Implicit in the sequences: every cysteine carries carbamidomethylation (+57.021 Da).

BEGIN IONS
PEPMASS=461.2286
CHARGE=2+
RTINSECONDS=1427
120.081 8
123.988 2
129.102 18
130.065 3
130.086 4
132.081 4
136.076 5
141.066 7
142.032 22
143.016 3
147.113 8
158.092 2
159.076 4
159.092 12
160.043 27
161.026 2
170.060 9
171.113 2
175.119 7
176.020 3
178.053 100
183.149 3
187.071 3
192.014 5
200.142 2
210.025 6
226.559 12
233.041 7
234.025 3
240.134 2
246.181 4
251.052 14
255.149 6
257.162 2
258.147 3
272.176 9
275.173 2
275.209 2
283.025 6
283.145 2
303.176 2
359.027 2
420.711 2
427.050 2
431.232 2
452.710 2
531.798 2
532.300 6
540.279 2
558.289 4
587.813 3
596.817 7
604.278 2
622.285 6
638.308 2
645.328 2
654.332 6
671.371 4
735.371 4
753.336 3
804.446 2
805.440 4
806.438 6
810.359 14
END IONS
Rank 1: WIEM(+15.99)AQK, 90%
Mods: oxidation on M4
Chemical formula: C41H64N10O12S
Theoretical neutral mass: 920.4426 Da
Error: +0.1 ppm
Matched intensity: 18%
Bonds covered: 4 of 6
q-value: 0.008
Source protein: Urocanate hydratase (hutU, H9UEG2)
Protein positions: 386-392
Protein's organism: Fervidobacterium pennivorans
Precursor neutral mass: 920.443 Da
Residues whose order the peaks leave open: E3-A5
Fragment assignments: 129.102 [y1-H2O], 159.092 [W immonium], 272.176 [a2], 147.113 [y1], 622.285 [y5], 735.371 [y6], 671.371 [y6-CH4SO], 130.086 [y1-NH3], 558.289 [y5-CH4SO], 258.147 [y2-NH3], 275.173 [y2], 604.278 [y5-H2O], 257.162 [y2-H2O], 452.710 [precursor-NH3 2+]

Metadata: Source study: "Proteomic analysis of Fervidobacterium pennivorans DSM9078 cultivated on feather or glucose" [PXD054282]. Species sampled: Fervidobacterium pennivorans DSM 9078. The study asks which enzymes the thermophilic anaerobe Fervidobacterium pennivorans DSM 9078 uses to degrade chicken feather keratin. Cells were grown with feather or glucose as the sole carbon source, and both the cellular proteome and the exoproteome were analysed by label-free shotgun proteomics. Conditions of this sample: strain: DSM 9078; genome: CP003260. Peptides were produced with trypsin as the protease. These spectra were measured on Orbitrap Exploris 480.